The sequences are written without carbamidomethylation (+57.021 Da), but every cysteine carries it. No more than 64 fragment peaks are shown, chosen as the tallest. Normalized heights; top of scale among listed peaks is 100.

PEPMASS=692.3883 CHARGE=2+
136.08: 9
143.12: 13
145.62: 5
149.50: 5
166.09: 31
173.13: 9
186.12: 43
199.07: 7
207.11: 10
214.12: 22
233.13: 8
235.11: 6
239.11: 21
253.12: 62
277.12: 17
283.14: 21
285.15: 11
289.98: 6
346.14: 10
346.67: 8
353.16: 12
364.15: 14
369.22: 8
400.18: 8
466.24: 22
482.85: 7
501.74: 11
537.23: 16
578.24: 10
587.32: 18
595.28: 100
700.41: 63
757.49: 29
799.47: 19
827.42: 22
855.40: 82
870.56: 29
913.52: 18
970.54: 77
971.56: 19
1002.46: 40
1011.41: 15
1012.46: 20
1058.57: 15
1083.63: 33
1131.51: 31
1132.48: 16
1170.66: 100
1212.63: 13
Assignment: NVSLGNVLANINR [99%]
Mods: none; Chemical formula: C58H102N20O19; Monoisotopic mass: 1382.7630 Da; Bond coverage: 7 of 12; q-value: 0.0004
Marked peaks: 186.12 (a2), 214.12 (b2), 283.14 (b3-H2O), 285.15 (LGN internal), 587.32 (y5), 700.41 (y6), 799.47 (y7), 913.52 (y8), 970.54 (y9), 1083.63 (y10), 1170.66 (y11)

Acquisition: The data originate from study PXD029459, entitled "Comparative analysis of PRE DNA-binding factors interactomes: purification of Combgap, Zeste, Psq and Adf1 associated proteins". Species of origin: Drosophila melanogaster. Experimental condition: strain: S2 cells; material: nuclear extract; extract: immunoprecipitation eluate. Proteins were proteolysed with trypsin. Instrument = Orbitrap Fusion Lumos.